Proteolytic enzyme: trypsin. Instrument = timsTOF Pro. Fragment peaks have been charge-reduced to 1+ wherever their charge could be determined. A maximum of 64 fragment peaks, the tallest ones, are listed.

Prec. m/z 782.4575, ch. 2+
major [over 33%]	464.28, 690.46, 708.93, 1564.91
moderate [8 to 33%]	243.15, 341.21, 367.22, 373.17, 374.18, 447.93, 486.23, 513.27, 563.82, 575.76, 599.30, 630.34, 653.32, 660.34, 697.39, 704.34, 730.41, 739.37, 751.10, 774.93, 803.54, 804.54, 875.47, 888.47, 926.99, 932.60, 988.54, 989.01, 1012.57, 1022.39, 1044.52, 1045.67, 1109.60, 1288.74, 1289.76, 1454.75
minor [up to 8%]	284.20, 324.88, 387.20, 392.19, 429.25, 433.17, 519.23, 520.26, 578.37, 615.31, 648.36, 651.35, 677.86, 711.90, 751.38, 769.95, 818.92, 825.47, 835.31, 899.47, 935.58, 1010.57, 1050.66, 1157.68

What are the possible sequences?
FKDQLELLLGLFK
Estimated confidence: 0.99
Other possibilities: none

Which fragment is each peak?
284.20 is int(LLG); 374.18 is b3-NH3+; 464.28 is y4+; 578.37 is y10-H2O++; 615.31 is b5-NH3+; 690.46 is y6+; 708.93 is y12++; 803.54 is y7+; 932.60 is y8+; 1045.67 is y9+; 1157.68 is b10+; 1288.74 is y11+